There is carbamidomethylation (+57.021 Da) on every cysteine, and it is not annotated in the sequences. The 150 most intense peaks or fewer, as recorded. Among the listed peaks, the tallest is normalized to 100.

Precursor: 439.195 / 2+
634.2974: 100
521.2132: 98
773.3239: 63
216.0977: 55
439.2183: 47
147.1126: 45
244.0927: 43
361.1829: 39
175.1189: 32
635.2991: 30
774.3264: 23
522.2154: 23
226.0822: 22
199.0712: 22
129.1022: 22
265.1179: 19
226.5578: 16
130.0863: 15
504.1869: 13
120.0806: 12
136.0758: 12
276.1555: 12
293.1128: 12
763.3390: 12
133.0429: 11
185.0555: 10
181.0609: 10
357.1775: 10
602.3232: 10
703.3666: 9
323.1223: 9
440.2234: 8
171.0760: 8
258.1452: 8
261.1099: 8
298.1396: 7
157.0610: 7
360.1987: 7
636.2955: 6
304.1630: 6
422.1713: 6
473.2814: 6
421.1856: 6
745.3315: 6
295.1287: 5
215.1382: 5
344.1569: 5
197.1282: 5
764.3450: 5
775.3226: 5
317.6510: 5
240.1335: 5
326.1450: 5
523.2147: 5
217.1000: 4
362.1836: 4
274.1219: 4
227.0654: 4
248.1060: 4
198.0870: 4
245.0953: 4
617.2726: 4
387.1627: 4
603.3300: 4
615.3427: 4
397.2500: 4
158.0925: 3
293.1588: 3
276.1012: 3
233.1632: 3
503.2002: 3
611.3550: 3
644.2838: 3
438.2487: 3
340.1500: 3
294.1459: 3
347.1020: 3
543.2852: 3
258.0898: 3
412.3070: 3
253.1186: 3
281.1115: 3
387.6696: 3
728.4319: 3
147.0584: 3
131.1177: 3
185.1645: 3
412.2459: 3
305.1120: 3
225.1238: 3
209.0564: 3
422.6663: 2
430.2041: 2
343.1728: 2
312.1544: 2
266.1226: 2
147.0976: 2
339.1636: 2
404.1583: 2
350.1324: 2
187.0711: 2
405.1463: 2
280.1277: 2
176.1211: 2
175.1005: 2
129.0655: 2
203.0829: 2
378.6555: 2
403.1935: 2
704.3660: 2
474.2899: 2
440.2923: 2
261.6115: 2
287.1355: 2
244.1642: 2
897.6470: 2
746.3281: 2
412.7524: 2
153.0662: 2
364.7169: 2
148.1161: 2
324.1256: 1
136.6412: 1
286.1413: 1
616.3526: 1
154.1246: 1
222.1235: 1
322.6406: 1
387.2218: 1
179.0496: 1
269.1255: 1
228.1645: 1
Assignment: NELCGER, 0.99
Molecular formula: C33H56N12O14S
Monoisotopic mass: 876.3760 Da
Bond coverage: 6 of 6
Protein's organism: Fervidobacterium pennivorans
Stretches of unproven order: none
Peak identities: 133.04: imm C(cam) | 158.09: y1-NH3 | 175.12: y1 | 176.12: y1 isotope | 187.07: int. GE | 216.10: a2 | 217.10: a2 isotope | 226.08: b2-H2O | 227.07: b2-NH3 | 244.09: b2 | 245.10: b2 isotope | 261.11: y4^2 | 261.61: y4^2 isotope | 274.12: int. LC | 287.14: y2-NH3 | 304.16: y2 | 317.65: y5^2 | 339.16: b3-H2O | 340.15: b3-NH3 | 343.17: y3-H2O | 344.16: y3-NH3 | 347.10: int. CGE | 357.18: b3 | 361.18: y3 | 362.18: y3 isotope | 503.20: y4-H2O | 504.19: y4-NH3 | 521.21: y4 | 522.22: y4 isotope | 523.21: y4 2nd isotope | 617.27: y5-NH3 | 634.30: y5 | 635.30: y5 isotope | 745.33: y6-H2O | 746.33: y6-H2O isotope | 763.34: y6 | 764.35: y6 isotope

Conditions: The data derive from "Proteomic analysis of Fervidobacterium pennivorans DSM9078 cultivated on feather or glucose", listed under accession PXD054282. This sample is of Fervidobacterium pennivorans DSM 9078 origin. The sample: strain: DSM 9078; genome: CP003260. The digest was prepared with trypsin. Instrument = Orbitrap Exploris 480.